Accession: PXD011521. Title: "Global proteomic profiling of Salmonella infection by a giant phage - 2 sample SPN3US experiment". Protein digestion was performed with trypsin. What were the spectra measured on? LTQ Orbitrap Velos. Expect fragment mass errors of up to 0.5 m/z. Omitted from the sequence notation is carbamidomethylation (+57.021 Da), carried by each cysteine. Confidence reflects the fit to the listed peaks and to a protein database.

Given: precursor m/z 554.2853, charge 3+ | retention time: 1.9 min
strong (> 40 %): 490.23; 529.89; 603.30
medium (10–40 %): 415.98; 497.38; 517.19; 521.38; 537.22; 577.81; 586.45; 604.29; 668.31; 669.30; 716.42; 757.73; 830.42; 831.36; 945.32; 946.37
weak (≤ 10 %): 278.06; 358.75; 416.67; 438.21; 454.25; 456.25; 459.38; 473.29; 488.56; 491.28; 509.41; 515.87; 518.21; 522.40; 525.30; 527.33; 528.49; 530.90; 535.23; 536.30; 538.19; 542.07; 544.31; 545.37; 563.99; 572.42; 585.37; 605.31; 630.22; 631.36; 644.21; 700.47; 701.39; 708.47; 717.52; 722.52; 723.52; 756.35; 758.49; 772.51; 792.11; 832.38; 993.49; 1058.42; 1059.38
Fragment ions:
y6++ 358.75
y7++ or b6++ 415.98
b3-H2O 438.21
b3 456.25
b7++ or y4-NH3 473.29
y4 490.23
y4 isotope 491.28
y8++ 497.38
b8++ 529.89
b4-H2O 537.22
b4-H2O isotope 538.19
y5-H2O 585.37
b9++ 586.45
y5 603.30
y5 isotope 604.29
b5 668.31
b5 isotope 669.30
b11++ 708.47
y6 716.42
y6 isotope 717.52
b12++ 757.73
y7 830.42
b7 945.32
b7 isotope 946.37
y8 993.49
b8 1058.42
b8 isotope 1059.38
First choice: [Acetyl]-YYSVIYNLIDEVK (90%)
Mods: acetylation on the N-terminus | Molecular formula: C79H117N15O24 | Mass error: -3.3 ppm | Matched intensity: 71% | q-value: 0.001 | Residues the ladder does not order: Y1-S3, V4-I5, D10-E11